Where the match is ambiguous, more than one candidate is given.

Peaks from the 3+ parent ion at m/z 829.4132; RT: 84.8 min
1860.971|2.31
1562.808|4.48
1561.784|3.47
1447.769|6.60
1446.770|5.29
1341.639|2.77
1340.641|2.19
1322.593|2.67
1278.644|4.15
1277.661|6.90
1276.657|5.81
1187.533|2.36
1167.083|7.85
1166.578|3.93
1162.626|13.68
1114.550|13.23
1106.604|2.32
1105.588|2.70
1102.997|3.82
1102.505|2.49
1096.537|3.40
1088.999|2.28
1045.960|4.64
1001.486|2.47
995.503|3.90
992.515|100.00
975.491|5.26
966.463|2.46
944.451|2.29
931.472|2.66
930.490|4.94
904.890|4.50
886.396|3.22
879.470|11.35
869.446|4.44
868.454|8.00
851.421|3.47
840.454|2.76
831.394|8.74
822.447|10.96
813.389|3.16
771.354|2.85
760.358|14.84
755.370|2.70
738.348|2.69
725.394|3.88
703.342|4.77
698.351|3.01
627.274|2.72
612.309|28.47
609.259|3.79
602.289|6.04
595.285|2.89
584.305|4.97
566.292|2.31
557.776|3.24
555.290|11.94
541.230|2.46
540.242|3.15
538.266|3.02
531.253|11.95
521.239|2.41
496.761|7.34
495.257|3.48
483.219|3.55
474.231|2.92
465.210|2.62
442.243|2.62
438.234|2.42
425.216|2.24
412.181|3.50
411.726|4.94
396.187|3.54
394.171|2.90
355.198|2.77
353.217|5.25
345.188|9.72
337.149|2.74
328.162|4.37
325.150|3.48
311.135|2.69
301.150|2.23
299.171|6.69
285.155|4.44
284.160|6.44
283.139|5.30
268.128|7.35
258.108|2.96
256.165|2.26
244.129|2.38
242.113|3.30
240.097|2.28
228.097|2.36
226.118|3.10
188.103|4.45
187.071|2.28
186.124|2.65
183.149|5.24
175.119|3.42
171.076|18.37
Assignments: none
Candidate: no peptide assigned

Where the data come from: The origin of the sample is Homo sapiens. The sample: material: nuclear extract of leukemia cells; treatment: IgG control pull-down; extract: BRD4 immunopurification, on-bead digest. Proteolysis: trypsin. Precursors were fragmented using HCD; instrument: Q Exactive.